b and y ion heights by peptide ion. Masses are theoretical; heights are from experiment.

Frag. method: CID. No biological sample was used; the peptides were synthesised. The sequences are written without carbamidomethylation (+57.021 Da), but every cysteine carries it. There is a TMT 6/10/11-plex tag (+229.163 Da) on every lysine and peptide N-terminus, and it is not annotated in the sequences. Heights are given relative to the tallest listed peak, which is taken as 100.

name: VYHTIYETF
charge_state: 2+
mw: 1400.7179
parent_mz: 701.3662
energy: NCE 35
mzs: [267.134,329.239,365.708,396.177,422.250,492.302,503.782,537.251,559.240,568.303,618.827,629.361,672.324,730.409,773.372,843.493,910.430,1006.556,1073.494,1135.599]
intensities: [7,2,8,2,14,3,27,2,18,100,78,8,4,10,2,44,1,14,1,7]
ion: ["y2","b1","b4++","y3","b5++","b2","b6++","y8++","y4","b7++","b8++","b3","y5","b4","y6","b5","y7","b6","y8","b7"]

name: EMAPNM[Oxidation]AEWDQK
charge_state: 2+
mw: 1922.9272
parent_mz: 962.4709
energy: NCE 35
mzs: [359.213,490.253,504.334,561.290,619.361,805.441,934.483,1119.501,1363.651,1420.607,1434.688]
intensities: [29,57,100,86,14,43,14,14,57,57,14]
ion: ["b1","b2","y2","b3","y3","y4","y5","b8","y9","b10","y10"]

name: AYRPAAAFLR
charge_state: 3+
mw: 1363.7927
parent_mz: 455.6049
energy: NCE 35
mzs: [175.119,288.203,289.176,301.207,310.690,373.221,394.734,430.253,435.271,464.271,465.772,506.309,532.804,539.306,577.346,595.848,620.372,648.383,745.436,930.536,1077.604]
intensities: [18,4,3,10,65,12,2,7,12,17,18,23,7,100,32,74,5,11,49,2,5]
ion: ["y1","y2","y5++","b1","b3++","y7++","b5++","b6++","y3","b2","b7++","y4","y9++","b8++","y5","b9++","b3","y6","y7","b7","b8"]

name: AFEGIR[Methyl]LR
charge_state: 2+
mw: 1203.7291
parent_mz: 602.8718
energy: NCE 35
mzs: [175.119,286.206,288.203,301.207,314.716,448.276,452.772,458.320,459.274,515.816,571.404,577.318,628.425,634.340,747.424,757.468,904.536,917.541,1030.625]
intensities: [4,1,10,21,2,18,5,5,26,61,47,100,61,10,23,7,18,11,24]
ion: ["y1","y4++","y2","b1","y5++","b2","y7++","y3","b6++","b7++","y4","b3","y5","b4","b5","y6","y7","b6","b7"]